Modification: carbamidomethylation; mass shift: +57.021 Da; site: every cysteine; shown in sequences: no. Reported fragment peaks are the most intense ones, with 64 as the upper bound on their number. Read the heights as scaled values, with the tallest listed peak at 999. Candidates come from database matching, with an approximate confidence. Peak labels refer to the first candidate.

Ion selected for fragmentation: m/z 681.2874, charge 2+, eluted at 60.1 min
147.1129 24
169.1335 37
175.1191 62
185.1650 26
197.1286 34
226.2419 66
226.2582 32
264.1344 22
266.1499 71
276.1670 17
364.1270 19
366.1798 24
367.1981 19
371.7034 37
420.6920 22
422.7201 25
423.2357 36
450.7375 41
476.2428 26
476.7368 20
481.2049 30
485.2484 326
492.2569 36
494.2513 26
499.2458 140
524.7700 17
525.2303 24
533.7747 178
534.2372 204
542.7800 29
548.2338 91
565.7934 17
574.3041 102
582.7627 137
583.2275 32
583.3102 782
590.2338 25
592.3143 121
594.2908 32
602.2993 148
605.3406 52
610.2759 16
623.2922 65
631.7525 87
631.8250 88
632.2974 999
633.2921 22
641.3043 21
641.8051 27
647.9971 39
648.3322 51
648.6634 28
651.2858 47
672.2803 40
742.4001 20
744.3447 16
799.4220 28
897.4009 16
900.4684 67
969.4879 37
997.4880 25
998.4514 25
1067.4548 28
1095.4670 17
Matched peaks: [(175.1191, "y1"), (276.1670, "y2"), (423.2357, "y3"), (590.2338, "y4"), (420.6920, "y6^2"), (897.4009, "y7"), (998.4514, "y8"), (583.2275, "y9^2"), (631.7525, "y10^2"), (197.1286, "b2"), (364.1270, "b3"), (492.2569, "y4-98"), (605.3406, "y5-98"), (742.4001, "y6-98"), (371.7034, "y6-98^2"), (799.4220, "y7-98"), (900.4684, "y8-98"), (450.7375, "y8-98^2"), (534.2372, "y9-98^2"), (582.7627, "y10-98^2"), (266.1499, "b3-98"), (367.1981, "b4-98"), (169.1335, "a2"), (632.2974, "p-98^2"), (672.2803, "p-18^2")]
Candidate: VPS[Phospho]TGHLS[Phospho]FTR (confident)
Mods: phosphorylation on S3 and phosphorylation on S8
Calculated monoisotopic mass: 1360.5578 Da
Precursor error: +1.8 ppm
Intensity explained: 43%
Neutral mass: 1360.560 Da
Order not shown by the fragments: H6-L7

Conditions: Biological source: Arabidopsis thaliana. The digestion used trypsin. The measurements used Q Exactive as the mass spectrometer and HCD for fragmentation.